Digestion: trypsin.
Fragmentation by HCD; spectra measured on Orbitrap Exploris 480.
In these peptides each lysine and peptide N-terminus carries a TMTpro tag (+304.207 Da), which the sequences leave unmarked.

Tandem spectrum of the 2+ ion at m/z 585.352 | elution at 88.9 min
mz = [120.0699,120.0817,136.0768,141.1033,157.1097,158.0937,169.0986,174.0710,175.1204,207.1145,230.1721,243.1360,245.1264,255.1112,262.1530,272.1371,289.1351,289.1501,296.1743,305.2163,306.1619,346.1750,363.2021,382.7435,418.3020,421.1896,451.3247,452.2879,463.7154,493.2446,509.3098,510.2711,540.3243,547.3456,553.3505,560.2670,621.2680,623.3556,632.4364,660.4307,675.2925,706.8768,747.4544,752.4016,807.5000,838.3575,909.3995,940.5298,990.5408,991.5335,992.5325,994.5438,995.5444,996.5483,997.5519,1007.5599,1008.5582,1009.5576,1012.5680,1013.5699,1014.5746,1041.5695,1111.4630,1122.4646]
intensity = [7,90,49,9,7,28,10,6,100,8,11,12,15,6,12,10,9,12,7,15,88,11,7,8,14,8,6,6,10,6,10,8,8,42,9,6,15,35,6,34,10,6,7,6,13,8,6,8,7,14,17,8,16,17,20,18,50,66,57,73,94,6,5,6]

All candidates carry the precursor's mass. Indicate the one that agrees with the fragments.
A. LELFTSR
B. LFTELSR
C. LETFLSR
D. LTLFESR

Best fit: A

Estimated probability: 0.99
Assigned peaks:
120.0817,imm F
157.1097,y1-H2O
158.0937,y1-NH3
175.1204,y1
245.1264,y2-NH3
262.1530,y2
305.2163,cleaved tag
346.1750,y3-NH3
363.2021,y3
418.3020,b1
493.2446,y4-NH3
510.2711,y4
547.3456,b2
623.3556,y5
632.4364,a3
660.4307,b3
752.4016,y6
807.5000,b4